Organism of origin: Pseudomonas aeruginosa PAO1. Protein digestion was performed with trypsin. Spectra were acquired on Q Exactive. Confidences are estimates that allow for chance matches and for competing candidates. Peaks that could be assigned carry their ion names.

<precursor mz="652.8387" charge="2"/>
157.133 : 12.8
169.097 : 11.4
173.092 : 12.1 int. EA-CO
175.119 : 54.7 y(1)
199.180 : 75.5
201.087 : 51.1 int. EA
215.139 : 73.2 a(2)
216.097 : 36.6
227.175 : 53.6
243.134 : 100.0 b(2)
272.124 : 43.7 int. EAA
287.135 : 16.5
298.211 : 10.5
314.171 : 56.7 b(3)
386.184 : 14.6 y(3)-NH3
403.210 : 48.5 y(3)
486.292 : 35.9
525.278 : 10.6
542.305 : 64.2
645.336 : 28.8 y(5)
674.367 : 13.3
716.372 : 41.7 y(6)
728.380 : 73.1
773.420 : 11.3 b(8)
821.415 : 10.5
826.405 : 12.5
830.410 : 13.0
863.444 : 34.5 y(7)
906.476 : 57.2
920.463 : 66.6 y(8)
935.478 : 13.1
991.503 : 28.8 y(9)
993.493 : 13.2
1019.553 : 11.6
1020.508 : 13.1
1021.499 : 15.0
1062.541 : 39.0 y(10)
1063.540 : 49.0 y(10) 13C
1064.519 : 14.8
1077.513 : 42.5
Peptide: LEAAGFALEPMR (0.99)
Modifications: none
Chemical formula: C58H93N15O17S
Monoisotopic mass: 1303.6595 Da
Precursor error: +2.6 ppm
Bond coverage: 9 of 11
Protein: Succinyl-diaminopimelate desuccinylase (dapE, Q9I4H5)
Location: 39-50
Organism: Pseudomonas aeruginosa
Observed mass: 1303.663 Da
Order not fixed by the main ion series: L1-E2, P10-M11